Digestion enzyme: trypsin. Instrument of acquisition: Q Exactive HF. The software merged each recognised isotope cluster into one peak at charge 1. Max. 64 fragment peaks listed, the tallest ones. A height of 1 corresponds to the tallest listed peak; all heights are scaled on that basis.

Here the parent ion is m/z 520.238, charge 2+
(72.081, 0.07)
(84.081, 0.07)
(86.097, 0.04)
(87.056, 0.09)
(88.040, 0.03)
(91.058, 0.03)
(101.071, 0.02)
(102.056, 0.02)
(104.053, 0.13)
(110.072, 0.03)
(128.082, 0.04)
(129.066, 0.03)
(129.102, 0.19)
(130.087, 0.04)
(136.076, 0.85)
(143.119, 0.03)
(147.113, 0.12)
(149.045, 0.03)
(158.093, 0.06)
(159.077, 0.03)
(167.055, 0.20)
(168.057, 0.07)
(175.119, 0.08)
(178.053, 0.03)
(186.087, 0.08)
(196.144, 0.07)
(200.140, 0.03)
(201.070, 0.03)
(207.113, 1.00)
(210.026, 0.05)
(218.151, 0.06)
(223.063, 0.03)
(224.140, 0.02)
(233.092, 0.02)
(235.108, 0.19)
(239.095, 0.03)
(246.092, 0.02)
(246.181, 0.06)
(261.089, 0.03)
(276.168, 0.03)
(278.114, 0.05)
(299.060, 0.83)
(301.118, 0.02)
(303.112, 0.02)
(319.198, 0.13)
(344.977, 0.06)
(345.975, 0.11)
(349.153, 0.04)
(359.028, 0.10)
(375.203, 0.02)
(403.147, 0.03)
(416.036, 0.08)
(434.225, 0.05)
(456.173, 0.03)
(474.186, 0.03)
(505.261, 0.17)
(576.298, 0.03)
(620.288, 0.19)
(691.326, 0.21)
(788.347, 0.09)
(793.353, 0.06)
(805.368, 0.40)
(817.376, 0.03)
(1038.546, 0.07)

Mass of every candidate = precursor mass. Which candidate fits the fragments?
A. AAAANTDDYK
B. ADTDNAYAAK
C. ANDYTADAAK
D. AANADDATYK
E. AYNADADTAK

E fits best.

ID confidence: 0.99
Labelled peaks: 147.113 [y1+] | 218.151 [y2+] | 319.198 [y3+] | 434.225 [y4+] | 505.261 [y5+] | 620.288 [y6+] | 691.326 [y7+] | 805.368 [y8+] | 235.108 [b2+] | 349.153 [b3+] | 129.102 [y1-H2O+] | 130.087 [y1-NH3+] | 200.140 [y2-H2O+] | 788.347 [y8-NH3+] | 207.113 [a2+] | 158.093 [int. NA-CO] | 186.087 [int. NA] | 278.114 [int. YN] | 403.147 [int. DADT] | 84.081 [Imm-K-NH3] | 87.056 [Imm-N] | 88.040 [Imm-D] | 136.076 [Imm-Y]